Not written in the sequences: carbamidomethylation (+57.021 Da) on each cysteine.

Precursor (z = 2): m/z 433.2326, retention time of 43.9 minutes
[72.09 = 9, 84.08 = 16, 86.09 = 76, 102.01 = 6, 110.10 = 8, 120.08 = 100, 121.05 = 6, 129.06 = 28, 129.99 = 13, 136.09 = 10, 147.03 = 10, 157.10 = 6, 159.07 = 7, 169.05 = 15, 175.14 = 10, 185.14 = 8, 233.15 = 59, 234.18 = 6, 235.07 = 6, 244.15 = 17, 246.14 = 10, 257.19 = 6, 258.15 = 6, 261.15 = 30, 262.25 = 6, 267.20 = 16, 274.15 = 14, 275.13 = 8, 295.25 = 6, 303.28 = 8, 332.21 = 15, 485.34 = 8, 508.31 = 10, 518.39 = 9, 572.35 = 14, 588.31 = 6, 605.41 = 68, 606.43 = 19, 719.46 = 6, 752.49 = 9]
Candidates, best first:
1) LFSWANK | almost certain, 99%
Modifications: none
Chemical formula: C42H60N10O10
Calculated mass: 864.4494 Da
Error: +1.5 ppm
Intensity explained: 53%
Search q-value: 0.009
Organism: Toxoplasma gondii
Order not fixed by the main ion series: A5-N6
Fragment ions: F immonium = 120.08, y1-H2O = 129.06, y1 = 147.03, W immonium = 159.07, a2 = 233.15, y2-NH3 or b2-NH3 = 244.15, y2 or b2 = 261.15, y5^2 = 303.28, y3 = 332.21, y4 = 518.39, y5 or b5 = 605.41, b6 = 719.46, y6 = 752.49

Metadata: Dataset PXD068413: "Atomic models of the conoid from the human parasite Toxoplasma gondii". Biological source: Toxoplasma gondii. The protease used was trypsin. Instrument | Orbitrap Eclipse. Fragment tolerance: 0.5 m/z.